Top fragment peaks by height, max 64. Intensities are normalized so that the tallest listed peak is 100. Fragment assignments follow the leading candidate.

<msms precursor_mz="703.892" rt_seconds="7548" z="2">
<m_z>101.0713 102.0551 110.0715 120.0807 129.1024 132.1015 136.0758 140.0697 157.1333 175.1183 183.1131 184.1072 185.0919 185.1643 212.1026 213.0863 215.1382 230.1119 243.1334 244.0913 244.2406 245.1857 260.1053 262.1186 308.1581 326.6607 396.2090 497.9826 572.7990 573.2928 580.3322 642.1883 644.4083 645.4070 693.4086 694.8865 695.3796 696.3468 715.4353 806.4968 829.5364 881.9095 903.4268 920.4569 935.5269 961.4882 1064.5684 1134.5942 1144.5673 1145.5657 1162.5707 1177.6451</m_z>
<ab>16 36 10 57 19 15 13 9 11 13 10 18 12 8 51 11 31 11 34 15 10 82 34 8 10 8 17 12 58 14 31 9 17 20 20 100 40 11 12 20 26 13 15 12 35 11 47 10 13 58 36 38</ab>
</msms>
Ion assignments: 694.8865 is parent-H2O²⁺ | 245.1857 is y2 | 1145.5657 is b10-NH3 | 212.1026 is b2-H2O | 1064.5684 is y9 | 695.3796 is parent-NH3²⁺ | 102.0551 is immonium E | 935.5269 is y8 | 243.1334 is int. IE | 215.1382 is int. TI | 580.3322 is y5 | 806.4968 is y7 | 693.4086 is y6 | 396.2090 is y3 | 101.0713 is a1 | 132.1015 is y1 | 1144.5673 is b10-H2O | 213.0863 is b2-NH3 | 696.3468 is b6-H2O | 230.1119 is b2
Hits:
#1 QTIEELLALELL, carrying a sodium ion in place of a proton (+21.982 Da) at an undetermined site (prob. 90%)

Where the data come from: The sample is from Escherichia coli. Proteins were proteolysed with trypsin. Run on Q Exactive Plus, fragmented with HCD.